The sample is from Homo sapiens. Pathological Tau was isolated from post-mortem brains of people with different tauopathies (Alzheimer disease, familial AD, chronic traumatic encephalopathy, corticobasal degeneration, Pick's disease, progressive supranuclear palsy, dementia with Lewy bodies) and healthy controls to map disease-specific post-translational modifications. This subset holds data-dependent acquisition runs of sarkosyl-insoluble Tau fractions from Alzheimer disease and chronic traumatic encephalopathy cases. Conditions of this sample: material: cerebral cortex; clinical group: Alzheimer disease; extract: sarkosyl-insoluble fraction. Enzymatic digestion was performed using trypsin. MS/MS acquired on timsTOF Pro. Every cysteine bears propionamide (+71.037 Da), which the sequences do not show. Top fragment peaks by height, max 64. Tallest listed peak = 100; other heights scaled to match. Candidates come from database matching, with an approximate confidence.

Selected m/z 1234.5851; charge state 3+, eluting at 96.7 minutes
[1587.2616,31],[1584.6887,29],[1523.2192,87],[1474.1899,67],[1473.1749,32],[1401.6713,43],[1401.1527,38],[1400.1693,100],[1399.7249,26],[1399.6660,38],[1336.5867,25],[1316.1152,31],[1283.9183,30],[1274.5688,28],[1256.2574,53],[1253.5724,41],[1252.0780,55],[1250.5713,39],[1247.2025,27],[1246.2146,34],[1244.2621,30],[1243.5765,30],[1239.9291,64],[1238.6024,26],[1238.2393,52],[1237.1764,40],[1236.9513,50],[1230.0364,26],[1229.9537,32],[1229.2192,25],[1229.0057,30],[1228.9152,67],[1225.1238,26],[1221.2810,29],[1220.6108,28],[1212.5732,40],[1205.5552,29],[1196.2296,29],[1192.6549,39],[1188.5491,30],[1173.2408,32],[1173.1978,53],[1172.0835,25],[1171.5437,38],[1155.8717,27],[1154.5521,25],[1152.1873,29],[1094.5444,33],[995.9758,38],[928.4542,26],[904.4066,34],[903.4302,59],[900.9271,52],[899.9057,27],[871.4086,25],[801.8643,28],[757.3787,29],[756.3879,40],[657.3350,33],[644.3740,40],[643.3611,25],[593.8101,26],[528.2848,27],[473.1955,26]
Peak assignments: 528.2848 -> b6, 756.3879 -> b8, 871.4086 -> y15^2+, 899.9057 -> y16^2+, 903.4302 -> b9, 1154.5521 -> y10-17, 1228.9152 -> p-17^3+, 1243.5765 -> y21-17^2+, 1252.0780 -> y21^2+, 1316.1152 -> y22^2+, 1400.1693 -> y24^2+, 1523.2192 -> y26^2+
Assignment: IAGTNAEVM[Oxidation]PAQWEFQ[Deamidated]IGPCEGISMGDHLWVAR [60%]; IAGTNAEVM[Oxidation]PAQWEFQIGPCEGISMGDHLWVAR isolated at M+1 [20%]